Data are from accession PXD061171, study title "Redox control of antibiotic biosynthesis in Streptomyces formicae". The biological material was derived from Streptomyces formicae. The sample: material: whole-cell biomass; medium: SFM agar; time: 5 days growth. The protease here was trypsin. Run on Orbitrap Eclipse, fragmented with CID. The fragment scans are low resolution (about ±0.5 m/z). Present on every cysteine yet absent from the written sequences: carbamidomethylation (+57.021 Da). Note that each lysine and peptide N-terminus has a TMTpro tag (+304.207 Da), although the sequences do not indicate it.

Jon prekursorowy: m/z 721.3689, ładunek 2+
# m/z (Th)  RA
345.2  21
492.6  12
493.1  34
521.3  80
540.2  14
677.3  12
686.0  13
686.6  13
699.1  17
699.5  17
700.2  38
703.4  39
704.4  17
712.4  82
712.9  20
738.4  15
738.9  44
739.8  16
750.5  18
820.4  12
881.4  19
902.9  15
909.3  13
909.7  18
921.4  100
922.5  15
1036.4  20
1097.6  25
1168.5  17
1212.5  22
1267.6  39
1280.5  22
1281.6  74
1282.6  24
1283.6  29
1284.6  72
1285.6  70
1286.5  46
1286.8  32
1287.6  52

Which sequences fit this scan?
- TDTGAMSEAVR - confident

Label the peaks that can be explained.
{"y_3 +AVR": 345.2, "y_8": 820.4, "y_9 +T": 921.4, "y_10 +D": 1036.4, "b_2 +TD": 521.3, "b_5 +TGA": 750.5, "b_6 +M": 881.4, "b_8 +SE": 1097.6, "b_9 +A": 1168.5, "b_10 +V": 1267.6, "prec-H2O++": 712.4, "y_9 isotope": 922.5}

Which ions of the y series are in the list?
y3, y8, y9 and y10.

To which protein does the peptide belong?
UDP-N-acetylmuramoylalanine--D-glutamate ligase (murD, A0A291Q6L4), residues 422 to 432.

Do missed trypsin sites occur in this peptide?
Missed sites: 0.

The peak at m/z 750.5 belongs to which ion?
m/z 750.5 is due to b_5, that is, the first 5 residues (TDTGA), charge 1+.